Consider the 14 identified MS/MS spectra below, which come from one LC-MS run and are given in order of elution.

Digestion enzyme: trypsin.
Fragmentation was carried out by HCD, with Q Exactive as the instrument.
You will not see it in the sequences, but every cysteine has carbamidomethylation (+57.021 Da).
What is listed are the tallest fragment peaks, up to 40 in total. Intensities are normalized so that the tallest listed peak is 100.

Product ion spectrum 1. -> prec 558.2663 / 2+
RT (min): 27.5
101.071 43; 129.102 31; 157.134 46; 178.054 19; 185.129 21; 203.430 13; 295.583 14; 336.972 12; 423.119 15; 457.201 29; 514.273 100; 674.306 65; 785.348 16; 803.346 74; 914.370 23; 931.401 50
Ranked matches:
  ALQECPNAGR (0.90)
Molecular formula: C44H74N16O16S | Precursor error: -0.8 ppm | Precursor neutral mass: 1114.518 Da
Identified fragments: y5 = 514.273; y7 = 803.346; y6 = 674.306; y8 = 931.401; a2 = 157.134; imm. Q = 101.071; y8-H2O 2+ = 457.201; y8-NH3 = 914.370; b2 = 185.129; y7-H2O = 785.348

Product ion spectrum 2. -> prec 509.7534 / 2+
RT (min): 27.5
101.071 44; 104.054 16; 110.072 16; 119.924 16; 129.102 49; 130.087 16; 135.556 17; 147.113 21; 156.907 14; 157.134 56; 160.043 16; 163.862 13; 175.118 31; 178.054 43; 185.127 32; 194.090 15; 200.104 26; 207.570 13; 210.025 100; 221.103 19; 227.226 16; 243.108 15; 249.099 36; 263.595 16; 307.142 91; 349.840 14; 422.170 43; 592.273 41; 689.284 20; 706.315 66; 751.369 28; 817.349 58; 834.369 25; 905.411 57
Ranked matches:
  IAQNGIDCK (0.99)
Molecular formula: C41H71N13O15S | Precursor error: +0.9 ppm | Precursor neutral mass: 1017.492 Da
Identified fragments: y2 = 307.142; y6 = 706.315; y7-NH3 = 817.349; y8 = 905.411; a2 = 157.134; y1-H2O = 129.102; imm. Q = 101.071; y3 = 422.170; y5 = 592.273; b2 = 185.127; internal AQ = 200.104; y7 = 834.369; y1 = 147.113; y6-NH3 = 689.284; y1-NH3 = 130.087; internal QN = 243.108

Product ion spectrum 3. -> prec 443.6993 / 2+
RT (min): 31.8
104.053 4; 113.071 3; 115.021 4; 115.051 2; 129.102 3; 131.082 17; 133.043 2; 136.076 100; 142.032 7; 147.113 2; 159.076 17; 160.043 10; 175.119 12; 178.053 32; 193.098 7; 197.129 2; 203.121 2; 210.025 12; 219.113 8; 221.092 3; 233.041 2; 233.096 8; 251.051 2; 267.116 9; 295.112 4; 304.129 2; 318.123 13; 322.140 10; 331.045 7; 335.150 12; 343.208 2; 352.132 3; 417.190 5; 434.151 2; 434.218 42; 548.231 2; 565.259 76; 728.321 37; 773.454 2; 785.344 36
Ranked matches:
  TGYMVCR (0.99)
Molecular formula: C36H59N11O11S2 | Precursor error: +0.4 ppm | Precursor neutral mass: 885.384 Da
Identified fragments: imm. Y = 136.076; y4 = 565.259; y3 = 434.218; y5 = 728.321; y6 = 785.344; a2 = 131.082; b2 = 159.076; y2-NH3 = 318.123; y2 = 335.150; y1 = 175.119; b3 = 322.140; internal YM-CO = 267.116; internal GY-CO = 193.098; y3-NH3 = 417.190; imm. M = 104.053; internal YM = 295.112; internal GY = 221.092; internal GYM = 352.132; y4-NH3 = 548.231; b3-H2O = 304.129; imm. C(cam) = 133.043

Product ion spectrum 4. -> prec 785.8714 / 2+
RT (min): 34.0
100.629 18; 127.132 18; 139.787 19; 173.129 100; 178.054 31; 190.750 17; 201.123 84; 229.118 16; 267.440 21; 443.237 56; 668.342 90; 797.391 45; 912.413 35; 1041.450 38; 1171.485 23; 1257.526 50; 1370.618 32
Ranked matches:
  TVLSEEDEPQPNGR (0.99)
Molecular formula: C64H103N19O27 | Precursor error: +0.7 ppm | Precursor neutral mass: 1569.728 Da
Identified fragments: a2 = 173.129; y6 = 668.342; b2 = 201.123; y4 = 443.237; y11 = 1257.526; y7 = 797.391; y9 = 1041.450; y8 = 912.413; y12 = 1370.618

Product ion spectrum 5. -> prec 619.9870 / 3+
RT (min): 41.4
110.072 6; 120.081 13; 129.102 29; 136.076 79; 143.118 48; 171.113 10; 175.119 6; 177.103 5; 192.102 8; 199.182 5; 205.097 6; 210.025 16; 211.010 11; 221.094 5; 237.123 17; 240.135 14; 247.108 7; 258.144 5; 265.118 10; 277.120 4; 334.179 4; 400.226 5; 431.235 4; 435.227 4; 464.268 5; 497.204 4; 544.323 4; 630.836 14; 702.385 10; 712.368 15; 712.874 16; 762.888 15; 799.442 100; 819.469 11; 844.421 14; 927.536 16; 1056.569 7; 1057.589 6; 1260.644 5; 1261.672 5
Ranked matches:
  GIYTYGFEKPSAIQQR (0.99)
Molecular formula: C85H128N22O25 | Precursor error: -1.6 ppm | Precursor neutral mass: 1856.939 Da
Identified fragments: y7 = 799.442; imm. Y = 136.076; a2 = 143.118; internal YT-CO = 237.123; y8 = 927.536; y12 2+ iso1 = 712.874; y12 2+ = 712.368; y13 2+ = 762.888; internal EK-H2O = 240.135; y14 2+ = 844.421; y11 2+ = 630.836; imm. F = 120.081; b2 = 171.113; internal YT = 265.118; y6 = 702.385; y9 = 1056.569; internal YT-H2O = 247.108; internal GF = 205.097; y1 = 175.119; y11 = 1260.644; y7 2+ = 400.226; internal GF-CO = 177.103; y8 2+ = 464.268; internal EK = 258.144; b4 = 435.227; internal YGFE = 497.204; y3 = 431.235; internal FE = 277.120; y4 = 544.323; b3 = 334.179

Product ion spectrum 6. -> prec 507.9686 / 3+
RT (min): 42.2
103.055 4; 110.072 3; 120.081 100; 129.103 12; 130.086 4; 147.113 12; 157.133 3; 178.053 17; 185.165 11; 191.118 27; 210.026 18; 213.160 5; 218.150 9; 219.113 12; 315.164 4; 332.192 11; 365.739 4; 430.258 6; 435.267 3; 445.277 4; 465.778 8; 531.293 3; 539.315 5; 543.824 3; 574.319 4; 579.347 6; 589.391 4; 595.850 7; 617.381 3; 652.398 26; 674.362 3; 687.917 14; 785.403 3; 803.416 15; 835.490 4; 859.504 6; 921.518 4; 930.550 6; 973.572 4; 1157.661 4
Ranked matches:
  FALLRPHLEINAK (0.99)
Molecular formula: C71H116N20O17 | Precursor error: +0.8 ppm | Precursor neutral mass: 1520.884 Da
Identified fragments: imm. F = 120.081; a2 = 191.118; y11 2+ = 652.398; y12 2+ = 687.917; b2 = 219.113; y1 = 147.113; y1-H2O = 129.103; b3 = 332.192; y2 = 218.150; b10 2+ = 595.850; b9 2+ = 539.315; y8 = 921.518; b4 = 445.277; b7 = 835.490; y1-NH3 = 130.086; y3-NH3 = 315.164; y5 = 574.319; y11 3+ = 435.267; imm. H = 110.072

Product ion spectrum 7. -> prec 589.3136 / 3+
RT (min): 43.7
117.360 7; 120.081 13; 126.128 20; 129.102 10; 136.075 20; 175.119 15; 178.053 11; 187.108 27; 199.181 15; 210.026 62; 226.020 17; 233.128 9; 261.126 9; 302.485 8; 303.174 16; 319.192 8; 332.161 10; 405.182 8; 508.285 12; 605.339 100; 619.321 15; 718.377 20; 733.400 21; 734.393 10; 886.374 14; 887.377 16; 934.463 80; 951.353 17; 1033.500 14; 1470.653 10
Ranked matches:
  VREFSVTDVQPYAVR (0.99)
Molecular formula: C79H124N22O24 | Precursor error: +1.7 ppm | Precursor neutral mass: 1764.919 Da
Identified fragments: y5 = 605.339; b8 = 934.463; internal SV = 187.108; y6 = 733.400; imm. Y = 136.075; y5 2+ = 303.174; y1 = 175.119; b5 = 619.321; imm. F = 120.081; y4 = 508.285; internal PYA = 332.161

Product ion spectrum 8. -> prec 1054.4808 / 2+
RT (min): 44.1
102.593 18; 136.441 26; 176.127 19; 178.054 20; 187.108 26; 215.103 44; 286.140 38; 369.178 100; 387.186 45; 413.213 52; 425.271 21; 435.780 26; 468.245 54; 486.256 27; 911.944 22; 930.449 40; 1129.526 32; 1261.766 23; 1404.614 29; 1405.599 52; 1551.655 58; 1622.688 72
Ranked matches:
  DVATVAFCDAQSTSEIHEK (0.99)
Molecular formula: C88H138N24O34S | Precursor error: -2.7 ppm | Precursor neutral mass: 2106.947 Da
Identified fragments: b4-H2O = 369.178; y14 = 1622.688; y13 = 1551.655; b5-H2O = 468.245; y3 = 413.213; b4 = 387.186; b2 = 215.103; y8 = 930.449; b3 = 286.140; y10 = 1129.526; y12 = 1404.614; b5 = 486.256; a2 = 187.108

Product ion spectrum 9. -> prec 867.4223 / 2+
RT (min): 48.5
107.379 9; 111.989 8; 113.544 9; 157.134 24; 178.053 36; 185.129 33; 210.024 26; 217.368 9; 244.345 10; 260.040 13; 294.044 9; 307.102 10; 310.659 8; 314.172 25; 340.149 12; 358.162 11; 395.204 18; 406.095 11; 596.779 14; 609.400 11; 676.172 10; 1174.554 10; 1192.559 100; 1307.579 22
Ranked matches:
  ALELDPSNGEALEGYR (0.90)
Molecular formula: C74H116N20O28 | Precursor error: +1.9 ppm | Precursor neutral mass: 1732.830 Da
Identified fragments: y11 = 1192.559; b2 = 185.129; b3 = 314.172; a2 = 157.134; y12 = 1307.579; y3 = 395.204; y11 2+ = 596.779; internal ELD-H2O = 340.149; internal ELD = 358.162; y11-H2O = 1174.554

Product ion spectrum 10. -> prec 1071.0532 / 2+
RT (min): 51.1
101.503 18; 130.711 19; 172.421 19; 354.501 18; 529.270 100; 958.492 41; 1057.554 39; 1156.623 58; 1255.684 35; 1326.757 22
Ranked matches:
  INNACLEAVVVTNTIPQER (0.90)
Molecular formula: C90H153N27O31S | Precursor error: -1.3 ppm | Precursor neutral mass: 2140.092 Da
Identified fragments: y4 = 529.270; y10 = 1156.623; y8 = 958.492; y9 = 1057.554; y11 = 1255.684

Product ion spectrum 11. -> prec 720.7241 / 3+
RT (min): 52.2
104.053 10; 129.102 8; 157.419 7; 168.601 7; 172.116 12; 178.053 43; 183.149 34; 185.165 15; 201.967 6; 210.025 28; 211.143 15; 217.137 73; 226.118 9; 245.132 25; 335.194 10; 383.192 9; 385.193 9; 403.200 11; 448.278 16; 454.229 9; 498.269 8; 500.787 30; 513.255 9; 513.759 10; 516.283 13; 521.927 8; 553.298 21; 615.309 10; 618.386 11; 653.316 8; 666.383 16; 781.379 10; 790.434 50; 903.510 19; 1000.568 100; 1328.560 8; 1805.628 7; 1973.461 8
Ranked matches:
  MISAITNQTTVPIGDAVISTK (0.90)
Molecular formula: C93H162N24O32S | Precursor error: -0.1 ppm | Precursor neutral mass: 2159.150 Da
Identified fragments: y10 = 1000.568; a2 = 217.137; y8 = 790.434; internal PI-CO = 183.149; y10 2+ = 500.787; b2 = 245.132; internal PIGDAV = 553.298; y9 = 903.510; y4 = 448.278; internal PI = 211.143; b5 = 516.283; b4 = 403.200; y6 = 618.386; imm. M = 104.053; y3 = 335.194; b4-H2O = 385.193; internal PIGD = 383.192; internal PIGDA = 454.229; b5-H2O = 498.269; y1-H2O = 129.102

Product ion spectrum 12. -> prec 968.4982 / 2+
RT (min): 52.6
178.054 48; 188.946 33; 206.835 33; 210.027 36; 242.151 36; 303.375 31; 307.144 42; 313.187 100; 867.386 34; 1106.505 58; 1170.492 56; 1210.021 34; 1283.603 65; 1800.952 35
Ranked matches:
  AGIAINLIDSTQAM[Oxidation]TICK (0.90)
Molecular formula: C81H142N22O28S2 | Precursor error: +0.7 ppm | Precursor neutral mass: 1934.982 Da
Identified fragments: b4 = 313.187; y11 = 1283.603; y2 = 307.144; b3 = 242.151; y17-CH4SO = 1800.952

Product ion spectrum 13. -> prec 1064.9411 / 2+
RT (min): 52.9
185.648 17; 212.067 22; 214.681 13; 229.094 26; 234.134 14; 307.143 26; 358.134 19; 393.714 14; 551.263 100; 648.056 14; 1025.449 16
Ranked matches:
  NNETGDYFYCSNLPFCK (0.90)
Molecular formula: C93H129N23O31S2 | Precursor error: +0.5 ppm | Precursor neutral mass: 2127.868 Da
Identified fragments: y4 = 551.263; b2 = 229.094; y2 = 307.143; b2-NH3 = 212.067; b3 = 358.134; y8 = 1025.449

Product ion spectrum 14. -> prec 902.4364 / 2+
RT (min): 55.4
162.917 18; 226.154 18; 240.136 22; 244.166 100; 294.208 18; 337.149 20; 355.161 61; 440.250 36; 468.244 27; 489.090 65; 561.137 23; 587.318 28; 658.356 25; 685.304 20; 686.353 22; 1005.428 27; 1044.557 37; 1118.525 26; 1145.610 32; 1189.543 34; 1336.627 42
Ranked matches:
  [Gln->pyro-Glu]-QKDIFALDDLSESDPK (0.90)
Molecular formula: C79H122N18O30 | Precursor error: +0.5 ppm | Precursor neutral mass: 1802.858 Da
Identified fragments: y2 = 244.166; b3 = 355.161; y12 = 1336.627; a4 = 440.250; y11 = 1189.543; b4 = 468.244; y9 = 1005.428; y10 = 1118.525; a6 = 658.356; b6 = 686.353; b2 = 240.136; b3-H2O = 337.149; y2-H2O = 226.154